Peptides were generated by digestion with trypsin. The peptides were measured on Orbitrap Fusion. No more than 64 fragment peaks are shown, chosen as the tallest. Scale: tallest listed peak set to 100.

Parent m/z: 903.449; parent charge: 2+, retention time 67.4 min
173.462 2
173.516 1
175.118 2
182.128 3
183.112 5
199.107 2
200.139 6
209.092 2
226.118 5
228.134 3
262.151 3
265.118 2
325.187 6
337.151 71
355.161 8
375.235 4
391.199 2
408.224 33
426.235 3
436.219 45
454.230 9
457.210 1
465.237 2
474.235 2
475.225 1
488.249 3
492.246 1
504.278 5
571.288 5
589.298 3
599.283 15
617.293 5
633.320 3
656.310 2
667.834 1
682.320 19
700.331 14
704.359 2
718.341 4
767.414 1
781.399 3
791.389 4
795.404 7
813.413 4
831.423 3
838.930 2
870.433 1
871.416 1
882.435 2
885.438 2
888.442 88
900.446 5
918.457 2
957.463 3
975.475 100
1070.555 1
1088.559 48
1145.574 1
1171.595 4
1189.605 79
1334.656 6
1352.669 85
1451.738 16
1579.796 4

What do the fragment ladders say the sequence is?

From precursor m/z 903.449 and charge 2+, the neutral mass comes to 1804.883 Da.

y series from the C-terminal end, starting value H2O + H+ (19.018):
y1 175.118: +156.100 = R
y2 262.151: +87.033 = S
y3 375.235: +113.084 = L/I
y4 504.278: +129.043 = E
y5 633.320: +129.042 = E
y6 704.359: +71.039 = A
y7 791.389: +87.030 = S
y8 888.442: +97.053 = P
y9 975.475: +87.033 = S
y10 1088.559: +113.084 = L/I
y11 1189.605: +101.046 = T
y12 1352.669: +163.064 = Y
y13 1451.738: +99.069 = V
y14 1579.796: +128.058 = Q
From the end of the y ladder to the whole peptide (MH+): 226.09 = a mass that would fit E + P

b series (read from the N-terminus; start 1.007, a proton):
b? 355.161: +354.154 = a gap of unknown composition
b? 454.230: +99.069 = V
b? 617.293: +163.063 = Y
b? 718.341: +101.048 = T
b? 831.423: +113.082 = L/I
b? 918.457: +87.034 = S

Together the steps give (226.09 Da)QVYTLSPSAEELSR, with each open stretch written as its mass. L = Leu or Ile.

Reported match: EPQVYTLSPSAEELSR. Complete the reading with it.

226.09 = EP (calculated 226.095)
Calculated mass 1804.884 Da; observed 1804.883 Da.

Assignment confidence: very strong, 99%
Interpreted peaks:
| m/z | ion |
|---|---|
| 175.118 | y1 |
| 262.151 | y2 |
| 375.235 | y3 |
| 504.278 | y4 |
| 633.320 | y5 |
| 704.359 | y6 |
| 791.389 | y7 |
| 888.442 | y8 |
| 975.475 | y9 |
| 1088.559 | y10 |
| 1189.605 | y11 |
| 1352.669 | y12 |
| 1451.738 | y13 |
| 1579.796 | y14 |
| 838.930 | y15(2+) |
| 355.161 | b3 |
| 454.230 | b4 |
| 617.293 | b5 |
| 718.341 | b6 |
| 831.423 | b7 |
| 918.457 | b8 |
| 870.433 | y8-H2O |
| 871.416 | y8-NH3 |
| 957.463 | y9-H2O |
| 1070.555 | y10-H2O |
| 1171.595 | y11-H2O |
| 1334.656 | y12-H2O |
| 667.834 | y12-H2O(2+) |
| 781.399 | y14-H2O(2+) |
| 209.092 | b2-H2O |
| 337.151 | b3-H2O |
| 436.219 | b4-H2O |
| 599.283 | b5-H2O |
| 700.331 | b6-H2O |
| 813.413 | b7-H2O |
| 900.446 | b8-H2O |
| 199.107 | a2 |
| 426.235 | a4 |
| 589.298 | a5 |
| 200.139 | int QV-CO |
| 226.118 | int PQ |
| 228.134 | int QV |
| 265.118 | int YT |
| 325.187 | int PQV |
| 391.199 | int QVY |
| 465.237 | int YTLS |
| 488.249 | int PQVY |
| 492.246 | int QVYT |